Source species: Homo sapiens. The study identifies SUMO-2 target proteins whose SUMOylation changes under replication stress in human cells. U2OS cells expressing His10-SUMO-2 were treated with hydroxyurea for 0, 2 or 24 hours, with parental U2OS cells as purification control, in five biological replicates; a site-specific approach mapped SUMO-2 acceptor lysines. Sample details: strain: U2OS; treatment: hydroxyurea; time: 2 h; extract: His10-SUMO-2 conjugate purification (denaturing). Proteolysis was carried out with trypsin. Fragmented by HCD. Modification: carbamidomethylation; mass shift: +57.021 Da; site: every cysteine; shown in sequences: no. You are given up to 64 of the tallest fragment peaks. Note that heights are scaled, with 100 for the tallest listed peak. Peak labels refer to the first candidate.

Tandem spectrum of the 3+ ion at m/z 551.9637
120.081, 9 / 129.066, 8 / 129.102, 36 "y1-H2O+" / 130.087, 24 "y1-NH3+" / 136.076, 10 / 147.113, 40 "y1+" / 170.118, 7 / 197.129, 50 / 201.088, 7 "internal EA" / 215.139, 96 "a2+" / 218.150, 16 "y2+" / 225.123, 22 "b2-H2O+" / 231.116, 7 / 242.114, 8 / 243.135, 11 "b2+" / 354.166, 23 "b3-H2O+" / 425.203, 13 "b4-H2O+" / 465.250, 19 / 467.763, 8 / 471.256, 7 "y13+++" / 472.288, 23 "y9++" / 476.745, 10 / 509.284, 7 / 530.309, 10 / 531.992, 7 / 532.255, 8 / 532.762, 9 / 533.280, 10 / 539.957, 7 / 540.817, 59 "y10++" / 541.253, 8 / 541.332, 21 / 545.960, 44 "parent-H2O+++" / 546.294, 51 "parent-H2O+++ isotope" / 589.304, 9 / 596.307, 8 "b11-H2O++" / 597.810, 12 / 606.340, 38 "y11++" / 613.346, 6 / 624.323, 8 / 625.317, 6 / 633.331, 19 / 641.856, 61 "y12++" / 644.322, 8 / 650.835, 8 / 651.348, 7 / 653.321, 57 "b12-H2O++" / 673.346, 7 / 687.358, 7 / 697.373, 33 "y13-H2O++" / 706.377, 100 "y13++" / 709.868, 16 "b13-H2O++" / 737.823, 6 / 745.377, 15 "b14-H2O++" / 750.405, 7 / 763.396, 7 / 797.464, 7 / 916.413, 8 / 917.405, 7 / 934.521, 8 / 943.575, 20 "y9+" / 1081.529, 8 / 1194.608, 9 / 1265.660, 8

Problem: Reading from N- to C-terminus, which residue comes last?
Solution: K, lysine.

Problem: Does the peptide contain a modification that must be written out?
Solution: No reportable modification.

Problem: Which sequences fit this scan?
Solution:
1) EIEAMHSLRAANLAK	0.99